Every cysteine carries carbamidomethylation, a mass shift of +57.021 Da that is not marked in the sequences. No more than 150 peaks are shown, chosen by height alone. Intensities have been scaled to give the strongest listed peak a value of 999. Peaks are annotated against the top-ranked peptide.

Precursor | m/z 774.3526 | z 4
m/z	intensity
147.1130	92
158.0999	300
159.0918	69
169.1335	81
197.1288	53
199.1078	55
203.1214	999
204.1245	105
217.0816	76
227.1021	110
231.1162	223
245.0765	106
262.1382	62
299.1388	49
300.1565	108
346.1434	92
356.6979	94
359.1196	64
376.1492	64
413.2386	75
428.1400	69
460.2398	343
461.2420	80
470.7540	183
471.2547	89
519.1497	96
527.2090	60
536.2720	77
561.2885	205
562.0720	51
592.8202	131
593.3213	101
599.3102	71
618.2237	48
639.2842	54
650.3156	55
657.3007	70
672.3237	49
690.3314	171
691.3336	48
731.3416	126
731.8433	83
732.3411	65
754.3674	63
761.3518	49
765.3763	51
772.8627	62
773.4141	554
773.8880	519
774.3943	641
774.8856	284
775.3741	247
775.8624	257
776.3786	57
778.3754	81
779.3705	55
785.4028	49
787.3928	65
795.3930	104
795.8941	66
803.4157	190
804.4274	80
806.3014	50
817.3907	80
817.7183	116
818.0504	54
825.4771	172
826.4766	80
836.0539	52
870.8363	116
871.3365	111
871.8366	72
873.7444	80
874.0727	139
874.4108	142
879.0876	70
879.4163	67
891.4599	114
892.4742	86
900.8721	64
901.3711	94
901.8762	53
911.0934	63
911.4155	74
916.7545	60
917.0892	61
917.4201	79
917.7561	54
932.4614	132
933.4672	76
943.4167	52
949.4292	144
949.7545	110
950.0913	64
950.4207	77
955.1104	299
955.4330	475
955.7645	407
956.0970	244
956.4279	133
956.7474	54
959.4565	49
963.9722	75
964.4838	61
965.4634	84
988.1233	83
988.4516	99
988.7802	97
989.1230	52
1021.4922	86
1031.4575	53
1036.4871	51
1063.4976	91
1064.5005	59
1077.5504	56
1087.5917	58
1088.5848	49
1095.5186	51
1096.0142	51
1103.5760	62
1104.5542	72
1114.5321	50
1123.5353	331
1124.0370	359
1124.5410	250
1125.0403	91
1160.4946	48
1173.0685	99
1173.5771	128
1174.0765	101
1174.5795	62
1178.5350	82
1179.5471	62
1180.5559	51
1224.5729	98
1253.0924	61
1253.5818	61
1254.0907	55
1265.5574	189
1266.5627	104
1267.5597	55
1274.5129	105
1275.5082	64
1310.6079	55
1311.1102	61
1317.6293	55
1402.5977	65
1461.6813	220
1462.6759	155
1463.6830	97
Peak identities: 147.1130 y1 +K, 262.1382 y2 +D, 460.2398 y4 +PT, 561.2885 y5 +T, 690.3314 y6 +E, 803.4157 y7 +L, 932.4614 y8 +E, 1063.4976 y9 +M, 1178.5350 y10 +D, 1265.5574 y11 +S, 1461.6813 y13 +PV, 731.3416 y13^2, 795.3930 y14^2 +K, 963.9722 y17^2 +HTV, 1021.4922 y18^2 +D, 1123.5353 y20^2 +GF, 1173.0685 y21^2 +V, 1253.0924 y22^2 +C, 873.7444 y23^3 +N, 916.7545 y24^3 +E, 955.1104 y25^3 +D, 988.1233 y26^3 +V, 231.1162 b2 +MV, 346.1434 b3 +D, 672.3237 y6-H2O, 785.4028 y7-H2O, 1114.5321 y20-H2O^2, 949.4292 b17-H2O^2, 203.1214 a2, 169.1335 internal PV-CO, 197.1288 internal PV, 199.1078 internal TP, 217.0816 internal TD, 245.0765 internal DE, 300.1565 internal TPT, 359.1196 internal DEN, 519.1497 internal DENC, 204.1245 a2 iso1, 461.2420 y4 iso1, 691.3336 y6 iso1, 731.8433 y13^2 iso1, 732.3411 y13^2 iso2, 795.8941 y14^2 iso1, 874.0727 y23^3 iso1, 874.4108 y23^3 iso2, 917.0892 y24^3 iso1, 917.4201 y24^3 iso2, 917.7561 y24^3 iso3, 933.4672 y8 iso1, 988.4516 y26^3 iso1, 988.7802 y26^3 iso2, 989.1230 y26^3 iso3, 1064.5005 y9 iso1, 1124.0370 y20^2 iso1, 1124.5410 y20^2 iso2, 1125.0403 y20^2 iso3, 1173.5771 y21^2 iso1, 1174.0765 y21^2 iso2, 1174.5795 y21^2 iso3, 1179.5471 y10 iso1, 1180.5559 y10 iso2, 1266.5627 y11 iso1, 1267.5597 y11 iso2, 1462.6759 y13 iso1, 1463.6830 y13 iso2
Best match: MVDENCVGFDHTVKPVSDMELETPTDK selected as M+1 (prob. 0.90)
Mods: only the fixed ones; Elemental formula: C130H205N33O48S3; Theoretical neutral mass: 3092.3777 Da; Protein: Multifunctional protein CAD (CAD, P27708); Position in protein: 782-808; Measured neutral mass: 3093.381 Da (M+1 peak)

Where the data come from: In terms of species, the sample is from Homo sapiens. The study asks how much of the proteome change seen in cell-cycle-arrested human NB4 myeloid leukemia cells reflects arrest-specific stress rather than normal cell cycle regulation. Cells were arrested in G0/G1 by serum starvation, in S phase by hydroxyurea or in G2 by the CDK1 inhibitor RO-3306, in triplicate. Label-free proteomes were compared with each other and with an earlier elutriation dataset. Conditions of this sample: strain: NB4; material: cells; medium: RPMI-1640; method: label-free nanoLC-MS/MS, Q Exactive, Top10 HCD. Proteins were cut into peptides with trypsin. Fragmentation | HCD.